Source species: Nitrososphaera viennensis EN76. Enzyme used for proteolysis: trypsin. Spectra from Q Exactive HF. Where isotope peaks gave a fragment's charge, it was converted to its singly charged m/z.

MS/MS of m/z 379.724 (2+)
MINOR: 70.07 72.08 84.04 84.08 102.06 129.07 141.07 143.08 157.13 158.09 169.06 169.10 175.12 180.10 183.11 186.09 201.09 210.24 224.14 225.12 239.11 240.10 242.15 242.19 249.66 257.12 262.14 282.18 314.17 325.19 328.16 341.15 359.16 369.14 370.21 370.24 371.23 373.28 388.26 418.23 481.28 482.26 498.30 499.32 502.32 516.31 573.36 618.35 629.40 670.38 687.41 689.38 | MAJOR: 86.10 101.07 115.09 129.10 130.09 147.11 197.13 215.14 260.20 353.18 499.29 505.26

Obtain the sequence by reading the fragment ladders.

The uncharged mass of the precursor at m/z 379.724 (2+) is 757.433 Da.

y series (read from the C-terminus; start 19.018, water plus a proton):
y1 147.11: +128.09 = K
y2 260.20: +113.09 = L/I
y3 373.28: +113.08 = L/I
y4 502.32: +129.04 = E
y5 573.36: +71.04 = A
y6 687.41: +114.05 = N
From: last y ion; to: whole peptide (MH+); difference: 71.03 = A

With a proton (1.007) as the starting point, the b ladder from the N-terminus reads:
b2 186.09: +185.08 = a gap that fits A + N, or G + Q (order open)
b3 257.12: +71.03 = A

ANAEIIK is the matched peptide, and its calculated mass is 757.433 Da. These steps cannot tell L from I.

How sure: 0.99
Identified fragments: {"imm(E-H2O)": 84.04, "imm(K-NH3)": 84.08, "imm(L/I)": 86.10, "imm(E)": 102.06, "y1-H2O": 129.10, "y1-NH3": 130.09, "y1": 147.11, "a2": 158.09, "b2-NH3": 169.06, "b2": 186.09, "b3-H2O": 239.11, "b3-NH3": 240.10, "y2-H2O": 242.19, "b3": 257.12, "y2": 260.20, "int(AEI)": 314.17, "b4-NH3": 369.14, "y3": 373.28, "y4": 502.32, "y5": 573.36, "y6-NH3": 670.38, "y6": 687.41}